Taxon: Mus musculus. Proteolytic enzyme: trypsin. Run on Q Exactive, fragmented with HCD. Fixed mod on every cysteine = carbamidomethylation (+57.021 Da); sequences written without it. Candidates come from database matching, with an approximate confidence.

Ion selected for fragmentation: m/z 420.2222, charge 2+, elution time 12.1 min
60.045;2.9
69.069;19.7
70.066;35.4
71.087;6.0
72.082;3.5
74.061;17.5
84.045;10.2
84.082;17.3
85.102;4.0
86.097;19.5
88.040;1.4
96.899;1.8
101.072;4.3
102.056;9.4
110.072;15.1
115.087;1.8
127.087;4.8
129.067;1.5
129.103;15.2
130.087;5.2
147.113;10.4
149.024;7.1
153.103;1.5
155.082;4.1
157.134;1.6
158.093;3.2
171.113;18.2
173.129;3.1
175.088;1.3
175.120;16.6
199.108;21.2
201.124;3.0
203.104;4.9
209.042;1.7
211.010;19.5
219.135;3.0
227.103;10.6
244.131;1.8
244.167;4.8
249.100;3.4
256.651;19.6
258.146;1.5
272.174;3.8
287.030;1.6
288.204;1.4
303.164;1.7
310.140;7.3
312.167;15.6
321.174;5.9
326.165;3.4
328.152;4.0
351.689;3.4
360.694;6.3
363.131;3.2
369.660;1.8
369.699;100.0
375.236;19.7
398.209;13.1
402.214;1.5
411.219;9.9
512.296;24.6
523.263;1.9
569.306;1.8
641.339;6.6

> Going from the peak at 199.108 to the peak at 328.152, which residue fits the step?
The match is glutamate (E): gap 129.044, residue mass 129.043.

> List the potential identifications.
TPEHSIR [very high]

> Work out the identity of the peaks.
{"y1": 175.120, "y2": 288.204, "y3": 375.236, "y4": 512.296, "y4++": 256.651, "y5": 641.339, "y5++": 321.174, "y6++": 369.699, "b2": 199.108, "b3": 328.152, "y1-NH3": 158.093, "y5-H2O++": 312.167, "y6-H2O++": 360.694, "b3-H2O": 310.140, "a1": 74.061, "a2": 171.113, "p-H2O++": 411.219, "SI-CO internal": 173.129, "SI internal": 201.124, "PE internal": 227.103, "immonium S": 60.045, "immonium P": 70.066, "immonium E-H2O": 84.045, "immonium L/I": 86.097, "immonium E": 102.056, "immonium H": 110.072}